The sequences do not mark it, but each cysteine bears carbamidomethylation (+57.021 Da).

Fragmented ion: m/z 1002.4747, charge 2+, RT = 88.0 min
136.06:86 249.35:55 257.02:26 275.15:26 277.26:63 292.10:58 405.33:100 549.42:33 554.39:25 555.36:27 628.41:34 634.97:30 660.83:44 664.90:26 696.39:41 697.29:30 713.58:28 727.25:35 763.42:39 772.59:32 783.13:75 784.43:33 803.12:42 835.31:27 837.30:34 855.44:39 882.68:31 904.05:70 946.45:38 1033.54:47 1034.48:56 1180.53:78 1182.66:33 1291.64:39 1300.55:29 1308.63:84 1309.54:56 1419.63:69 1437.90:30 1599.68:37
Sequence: IYQYQQFSYSFSSVEK 99%
Molecular formula: C94H130N20O29
Intensity explained: 44%
Bonds covered: 8 of 15
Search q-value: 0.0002
Protein match: Prenylcysteine oxidase 1 isoform X1 (pcyox1, A0AC58GK31)
Species: Danio rerio
Observed mass: 2002.935 Da
Marked peaks: 549.42: y5, 783.13: y7 +SF, 946.45: y8 +Y, 1033.54: y9 +S, 1180.53: y10 +F, 1308.63: y11 +Q, 1599.68: y13 +YQ, 277.26: b2 +IY, 405.33: b3 +Q, 249.35: a2, 696.39: y6 or b5, 136.06: imm Y, 1309.54: y11 13C

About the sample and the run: In terms of species, the sample is from Danio rerio. The study characterises extracellular vesicles (exosomes) in zebrafish using CD63-pHluorin as a marker. EVs from cultured zebrafish fibroblasts were profiled first. Then EVs from dissociated 3 dpf embryos expressing CD63-pHluorin in the yolk syncytial layer were enriched by GFP-trap and compared with a background pull-down from non-expressing control embryos. Experimental condition: material: extracellular vesicles. Digestion of the proteins employed trypsin. Measured on LTQ Orbitrap (HCD). Fragment tolerance: 0.5 m/z.